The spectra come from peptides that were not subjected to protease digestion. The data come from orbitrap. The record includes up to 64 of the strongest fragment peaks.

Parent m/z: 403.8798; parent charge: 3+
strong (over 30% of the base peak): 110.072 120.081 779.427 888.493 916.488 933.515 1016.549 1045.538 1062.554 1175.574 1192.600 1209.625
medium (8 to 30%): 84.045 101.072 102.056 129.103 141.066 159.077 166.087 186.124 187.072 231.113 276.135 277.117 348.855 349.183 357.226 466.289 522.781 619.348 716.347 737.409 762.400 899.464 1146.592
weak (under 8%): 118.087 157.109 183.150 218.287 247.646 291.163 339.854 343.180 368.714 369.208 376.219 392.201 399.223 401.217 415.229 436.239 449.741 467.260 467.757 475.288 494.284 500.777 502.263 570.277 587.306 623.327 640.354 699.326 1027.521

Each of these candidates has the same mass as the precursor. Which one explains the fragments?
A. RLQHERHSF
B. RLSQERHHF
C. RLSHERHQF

C, namely RLSHERHQF. Looking at matched b and y ions, we get 2 for A, 3 for B and 10 for C.

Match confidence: almost certain
Explained peaks:
- 84.045: Imm-E-H2O
- 101.072: Imm-Q
- 102.056: Imm-E
- 110.072: Imm-H
- 120.081: Imm-F
- 166.087: y_1
- 247.646: b_4++
- 276.135: y_2-H2O
- 277.117: y_2-NH3
- 357.226: b_3
- 449.741: b_7-H2O++
- 466.289: a_4
- 494.284: b_4
- 522.781: b_8++
- 570.277: y_4-NH3
- 587.306: y_4
- 623.327: b_5
- 699.326: y_5-NH3
- 716.347: y_5
- 762.400: b_6-NH3
- 779.427: b_6
- 888.493: a_7
- 899.464: b_7-NH3
- 916.488: b_7
- 1027.521: b_8-NH3
- 1209.625: parent